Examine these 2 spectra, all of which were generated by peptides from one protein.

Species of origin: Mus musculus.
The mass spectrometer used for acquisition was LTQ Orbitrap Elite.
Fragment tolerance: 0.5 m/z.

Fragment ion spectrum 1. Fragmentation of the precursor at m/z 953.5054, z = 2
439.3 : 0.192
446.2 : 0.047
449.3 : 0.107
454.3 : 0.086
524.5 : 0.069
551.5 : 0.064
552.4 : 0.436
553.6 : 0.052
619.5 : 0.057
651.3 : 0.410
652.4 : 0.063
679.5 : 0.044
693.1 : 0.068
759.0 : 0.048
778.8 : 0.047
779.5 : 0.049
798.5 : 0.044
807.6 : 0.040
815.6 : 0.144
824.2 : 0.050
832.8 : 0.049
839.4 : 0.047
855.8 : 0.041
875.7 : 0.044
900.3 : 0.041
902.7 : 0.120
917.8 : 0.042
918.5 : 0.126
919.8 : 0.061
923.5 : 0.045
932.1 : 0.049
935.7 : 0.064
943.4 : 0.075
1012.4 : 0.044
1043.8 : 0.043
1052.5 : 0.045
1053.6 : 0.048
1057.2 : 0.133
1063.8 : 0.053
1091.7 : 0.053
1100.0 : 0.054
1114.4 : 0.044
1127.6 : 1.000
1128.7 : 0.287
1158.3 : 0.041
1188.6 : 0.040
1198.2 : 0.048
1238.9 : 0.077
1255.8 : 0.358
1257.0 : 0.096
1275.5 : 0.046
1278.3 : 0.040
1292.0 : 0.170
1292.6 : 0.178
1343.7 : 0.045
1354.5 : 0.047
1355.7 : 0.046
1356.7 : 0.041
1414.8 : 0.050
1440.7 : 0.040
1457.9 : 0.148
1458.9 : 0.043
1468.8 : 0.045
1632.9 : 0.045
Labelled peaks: 439.3 is b4, 449.3 is y4, 524.5 is a5, 552.4 is b5, 553.6 is b5 isotope, 619.5 is y6, 651.3 is b6, 652.4 is b6 isotope, 779.5 is b7, 815.6 is y8, 902.7 is y9, 1091.7 is b10, 1127.6 is y11, 1128.7 is y11 isotope, 1188.6 is b11, 1255.8 is y12, 1257.0 is y12 isotope, 1457.9 is b14, 1458.9 is b14 isotope
Best candidate: [-17.0265]-QAQQIVQPQSPVAVSQSK - 0.99

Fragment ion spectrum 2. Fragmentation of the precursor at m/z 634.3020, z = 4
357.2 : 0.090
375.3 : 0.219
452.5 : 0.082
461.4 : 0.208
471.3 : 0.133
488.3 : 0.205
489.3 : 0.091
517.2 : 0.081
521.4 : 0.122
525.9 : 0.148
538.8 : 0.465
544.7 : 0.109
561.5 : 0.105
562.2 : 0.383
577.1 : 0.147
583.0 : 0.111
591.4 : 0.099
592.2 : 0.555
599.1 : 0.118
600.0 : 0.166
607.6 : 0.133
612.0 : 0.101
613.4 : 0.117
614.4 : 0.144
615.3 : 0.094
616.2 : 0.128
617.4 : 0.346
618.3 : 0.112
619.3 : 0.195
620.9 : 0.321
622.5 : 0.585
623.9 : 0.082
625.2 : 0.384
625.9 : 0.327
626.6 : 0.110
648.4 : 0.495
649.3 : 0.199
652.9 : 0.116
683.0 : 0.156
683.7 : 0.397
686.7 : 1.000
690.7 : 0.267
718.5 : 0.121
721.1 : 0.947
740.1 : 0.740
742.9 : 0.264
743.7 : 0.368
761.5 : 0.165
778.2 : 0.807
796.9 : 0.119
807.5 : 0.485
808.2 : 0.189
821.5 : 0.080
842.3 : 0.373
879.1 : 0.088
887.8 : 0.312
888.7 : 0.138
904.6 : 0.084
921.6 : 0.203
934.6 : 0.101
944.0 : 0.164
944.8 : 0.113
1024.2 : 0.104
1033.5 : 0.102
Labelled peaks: 375.3 is y4, 471.3 is a3 or y5-17, 488.3 is y5, 489.3 is y5 isotope, 525.9 is y9(2+), 538.8 is b13(3+), 592.2 is b14(3+), 620.9 is b10(2+), 648.4 is y6, 649.3 is y6 isotope, 686.7 is b11(2+), 740.1 is b18(3+), 742.9 is b12(2+), 761.5 is y7, 807.5 is b13(2+), 887.8 is b14(2+), 921.6 is y8, 944.0 is b15(2+), 1024.2 is b16(2+), 1033.5 is y9-17
Best candidate: WRRPHETGGYMLEC[+57.0215]LC[+57.0215]LGNGK - 0.99

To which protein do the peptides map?
Fibronectin (Fn1, P11276).